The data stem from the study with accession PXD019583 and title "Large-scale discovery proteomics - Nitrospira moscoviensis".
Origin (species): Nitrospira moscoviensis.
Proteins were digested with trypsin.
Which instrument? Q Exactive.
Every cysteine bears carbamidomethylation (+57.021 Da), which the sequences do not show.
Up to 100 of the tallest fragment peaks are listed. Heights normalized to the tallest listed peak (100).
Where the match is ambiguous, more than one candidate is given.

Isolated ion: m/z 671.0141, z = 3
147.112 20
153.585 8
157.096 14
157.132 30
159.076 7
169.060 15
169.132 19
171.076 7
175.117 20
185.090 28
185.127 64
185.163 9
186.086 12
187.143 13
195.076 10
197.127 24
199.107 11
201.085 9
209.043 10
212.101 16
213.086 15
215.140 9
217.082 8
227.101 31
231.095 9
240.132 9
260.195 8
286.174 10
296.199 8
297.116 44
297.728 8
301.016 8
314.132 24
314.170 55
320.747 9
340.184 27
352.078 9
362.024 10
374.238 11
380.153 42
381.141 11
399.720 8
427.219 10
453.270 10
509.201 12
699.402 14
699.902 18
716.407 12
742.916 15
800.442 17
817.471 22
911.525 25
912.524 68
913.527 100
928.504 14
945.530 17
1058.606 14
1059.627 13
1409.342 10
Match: (pyro)-QGQTESPELIQSIKDQVK
Estimated probability: 0.99
Mods: cyclisation to pyroglutamate on the N-terminus
Formula: C86H143N23O32
Matched intensity: 32%
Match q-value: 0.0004
Source protein: Acetate--CoA ligase (acsA, A0A0K2GF43)
Order not shown by the fragments: Q1-G2, T4-E5, P7-L9, S12-D15, Q16-V17
Labelled peaks:
147.112	y1
374.238	y3
817.471	y7
945.530	y8
1058.606	y9
699.402	y12^2
742.916	y13^2
169.060	b2
297.116	b3
800.442	y7-17
928.504	y8-17
380.153	b4-18
381.141	b4-17
509.201	b5-18
314.132	internal-ESP
340.184	internal-PEL
427.219	internal-SPEL
453.270	internal-PELI
699.902	y12^2+i